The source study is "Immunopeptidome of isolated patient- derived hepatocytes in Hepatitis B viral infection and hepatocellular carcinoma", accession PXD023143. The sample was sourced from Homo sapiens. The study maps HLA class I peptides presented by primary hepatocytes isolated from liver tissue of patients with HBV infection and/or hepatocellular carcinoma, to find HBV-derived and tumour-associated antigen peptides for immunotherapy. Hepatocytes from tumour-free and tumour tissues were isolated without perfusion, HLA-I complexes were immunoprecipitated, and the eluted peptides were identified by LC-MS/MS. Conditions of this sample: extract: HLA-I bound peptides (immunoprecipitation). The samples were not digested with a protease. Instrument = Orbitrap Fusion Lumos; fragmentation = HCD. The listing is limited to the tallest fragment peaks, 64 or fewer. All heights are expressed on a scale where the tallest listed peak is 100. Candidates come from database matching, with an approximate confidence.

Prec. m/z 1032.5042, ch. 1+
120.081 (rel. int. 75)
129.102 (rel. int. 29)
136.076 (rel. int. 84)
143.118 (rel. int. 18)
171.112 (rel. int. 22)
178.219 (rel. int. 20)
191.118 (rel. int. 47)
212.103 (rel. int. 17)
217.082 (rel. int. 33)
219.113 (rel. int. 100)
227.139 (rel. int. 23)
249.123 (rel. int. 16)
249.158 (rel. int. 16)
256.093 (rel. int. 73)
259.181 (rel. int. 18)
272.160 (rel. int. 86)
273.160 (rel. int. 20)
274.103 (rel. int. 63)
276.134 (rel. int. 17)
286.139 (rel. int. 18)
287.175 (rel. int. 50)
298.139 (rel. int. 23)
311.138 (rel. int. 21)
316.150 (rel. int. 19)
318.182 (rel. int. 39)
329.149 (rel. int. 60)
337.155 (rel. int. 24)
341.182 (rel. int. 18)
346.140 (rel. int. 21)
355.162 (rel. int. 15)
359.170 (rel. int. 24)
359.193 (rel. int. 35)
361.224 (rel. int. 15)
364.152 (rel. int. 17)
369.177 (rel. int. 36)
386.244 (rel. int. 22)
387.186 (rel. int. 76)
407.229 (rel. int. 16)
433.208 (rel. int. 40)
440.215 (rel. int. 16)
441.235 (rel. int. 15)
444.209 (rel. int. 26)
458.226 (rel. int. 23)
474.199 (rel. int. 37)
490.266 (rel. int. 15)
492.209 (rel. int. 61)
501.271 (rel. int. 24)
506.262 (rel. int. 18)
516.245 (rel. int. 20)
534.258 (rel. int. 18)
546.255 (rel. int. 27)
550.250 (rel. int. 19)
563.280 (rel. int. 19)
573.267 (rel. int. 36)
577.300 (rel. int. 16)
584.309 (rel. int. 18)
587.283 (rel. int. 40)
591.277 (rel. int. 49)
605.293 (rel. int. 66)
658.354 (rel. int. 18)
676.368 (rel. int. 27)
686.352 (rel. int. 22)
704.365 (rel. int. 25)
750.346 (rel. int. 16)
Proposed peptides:
* FAVDTGLYF (99%)
Mods: none | Chemical formula: C51H69N9O14 | Error: +0.5 ppm | Explained intensity: 52% | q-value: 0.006 | Precursor neutral mass: 1031.497 Da
Marked peaks: 329.149 -> y2 | 219.113 -> b2 | 318.182 -> b3 | 433.208 -> b4 | 534.258 -> b5 | 591.277 -> b6 | 704.365 -> b7 | 311.138 -> y2-H2O | 516.245 -> b5-H2O | 573.267 -> b6-H2O | 686.352 -> b7-H2O | 191.118 -> a2 | 506.262 -> a5 | 563.280 -> a6 | 676.368 -> a7 | 256.093 -> int DTG-H2O | 272.160 -> int TGL | 274.103 -> int DTG | 286.139 -> int AVD | 298.139 -> int VDT-H2O | 316.150 -> int VDT | 387.186 -> int AVDT | 120.081 -> Imm-F | 136.076 -> Imm-Y